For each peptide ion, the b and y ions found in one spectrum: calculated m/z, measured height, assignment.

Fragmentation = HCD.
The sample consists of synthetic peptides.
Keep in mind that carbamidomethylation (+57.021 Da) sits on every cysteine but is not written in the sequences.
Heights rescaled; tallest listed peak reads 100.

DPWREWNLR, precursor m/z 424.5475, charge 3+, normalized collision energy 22
175.12,2 = y1
213.09,8 = b2
278.14,2 = b4++
288.20,6 = y2
294.67,1 = y4++
342.66,2 = b5++
402.25,16 = y3
435.70,2 = b6++
437.24,26 = y6++
492.72,1 = b7++
530.28,100 = y7++
555.27,1 = b4
578.80,16 = y8++
588.33,4 = y4
684.31,2 = b5
717.37,2 = y5
870.39,1 = b6

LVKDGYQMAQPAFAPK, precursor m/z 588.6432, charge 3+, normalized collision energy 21
147.11,1 = y1
213.16,10 = b2
244.17,7 = y2
315.20,6 = y3
315.68,17 = y6++
341.25,1 = b3
379.71,4 = y7++
402.72,14 = b7++
415.23,2 = y8++
462.27,3 = y4
468.24,15 = b8++
480.75,4 = y9++
503.75,20 = b9++
513.30,1 = b5
533.31,2 = y5
544.78,3 = y10++
567.78,25 = b10++
630.36,100 = y6
676.37,4 = b6
725.36,2 = b13++
758.42,30 = y7
760.88,2 = b14++
776.38,20 = y14++
804.43,20 = b7
825.92,4 = y15++
829.46,22 = y8
935.47,9 = b8
960.50,11 = y9
1006.50,10 = b9
1134.56,6 = b10

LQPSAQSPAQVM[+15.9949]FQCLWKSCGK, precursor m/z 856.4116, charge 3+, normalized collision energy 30
147.11,14 = y1
204.13,11 = y2
242.15,87 = b2
364.16,17 = y3
451.20,49 = y4
579.29,39 = y5
625.33,8 = b6
730.83,9 = y11++
765.37,32 = y6
780.36,8 = y12++
844.39,14 = y13++
878.46,9 = y7
928.44,89 = y15++
971.95,41 = y16++
1035.98,12 = y17++
1038.49,24 = y8
1071.50,27 = y18++
1115.02,15 = y19++
1163.54,100 = y20++
1166.54,16 = y9
1313.61,14 = y10
1460.65,10 = y11
1559.72,10 = y12

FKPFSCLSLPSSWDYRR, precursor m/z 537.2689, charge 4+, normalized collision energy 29
175.12,5 = y1
247.65,7 = y3++
276.17,5 = b2
356.17,11 = y8+++
384.18,3 = b6++
440.72,2 = b7++
441.71,2 = y6++
485.23,7 = y7++
494.28,5 = y3
533.76,100 = y8++
590.30,13 = y9++
624.30,7 = y15+++
633.81,50 = y10++
676.34,3 = b12++
690.36,11 = y11++
767.35,6 = b6
813.89,5 = y13++
880.44,3 = b7
967.47,5 = b8

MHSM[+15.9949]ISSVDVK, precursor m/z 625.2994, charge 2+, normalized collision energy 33
147.11,34 = y1
246.18,55 = y2
269.11,100 = b2
352.15,1 = b6++
356.14,13 = b3
361.21,11 = y3
460.28,2 = y4
503.17,6 = b4
547.31,4 = y5
559.78,27 = y10++
634.34,11 = y6
703.29,3 = b6
747.42,7 = y7
790.32,2 = b7
889.39,2 = b8
894.46,5 = y8
981.49,29 = y9
1004.42,16 = b9
1103.49,2 = b10
1118.55,2 = y10

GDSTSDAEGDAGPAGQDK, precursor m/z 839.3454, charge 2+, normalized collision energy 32
147.11,5 = y1
173.06,6 = b2
260.09,11 = b3
262.14,15 = y2
361.14,4 = b4
390.20,6 = y3
447.22,34 = y4
448.17,2 = b5
518.26,4 = y5
558.25,1 = y12++
563.19,6 = b6
615.31,36 = y6
634.23,10 = b7
659.28,1 = y14++
672.33,59 = y7
709.81,2 = y15++
743.37,50 = y8
753.32,1 = y16++
763.27,9 = b8
820.30,2 = b9
858.40,18 = y9
915.42,100 = y10
935.32,3 = b10
1006.36,2 = b11
1044.46,52 = y11
1063.38,2 = b12
1115.50,35 = y12
1230.52,27 = y13
1317.56,27 = y14
1418.60,2 = y15

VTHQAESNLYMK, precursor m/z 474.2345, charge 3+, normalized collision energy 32
147.11,100 = y1
201.12,16 = b2
233.62,8 = b4++
269.14,7 = b5++
277.65,5 = y4++
278.15,89 = y2
333.66,5 = b6++
338.18,30 = b3
377.18,3 = b7++
441.22,87 = y3
466.24,33 = b4
478.23,7 = y8++
490.74,3 = b9++
537.28,46 = b5
554.30,44 = y4
610.79,12 = y10++
661.31,13 = y11++
666.32,23 = b6
668.34,24 = y5
753.35,10 = b7
755.38,53 = y6
867.40,25 = b8
884.42,11 = y7
955.46,15 = y8
980.48,5 = b9
1083.51,11 = y9

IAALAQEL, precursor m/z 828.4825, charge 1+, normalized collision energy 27
132.10,14 = y1
185.13,26 = b2
256.17,100 = b3
261.14,17 = y2
369.25,42 = b4
389.20,37 = y3
440.29,40 = b5
460.24,21 = y4
568.35,41 = b6
573.32,12 = y5
644.36,10 = y6
697.39,49 = b7
715.40,2 = y7

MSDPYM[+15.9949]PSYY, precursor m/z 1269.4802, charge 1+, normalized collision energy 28
182.08,2 = y1
334.11,7 = b3
345.14,13 = y2
431.16,4 = b4
432.18,3 = y3
529.23,63 = y4
594.22,23 = b5
676.26,23 = y5
741.26,100 = b6
838.31,3 = b7
839.33,1 = y6
925.34,7 = b8
936.38,28 = y7
1051.41,5 = y8
1088.41,11 = b9

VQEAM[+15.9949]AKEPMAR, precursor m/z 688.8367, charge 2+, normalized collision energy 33
175.12,30 = y1
228.13,87 = b2
246.16,5 = y2
357.18,38 = b3
428.21,18 = b4
474.25,100 = y4
510.75,36 = y9++
566.26,18 = b10++
575.27,48 = y10++
603.29,53 = y5
639.30,44 = y11++
731.39,56 = y6
802.42,61 = y7
903.42,14 = b8
949.46,26 = y8
1020.50,25 = y9
1131.52,8 = b10
1149.54,52 = y10

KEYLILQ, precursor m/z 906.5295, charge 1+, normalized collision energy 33
147.08,53 = y1
258.14,54 = b2
260.16,20 = y2
421.21,39 = b3
534.29,100 = b4
647.38,99 = b5
760.46,39 = b6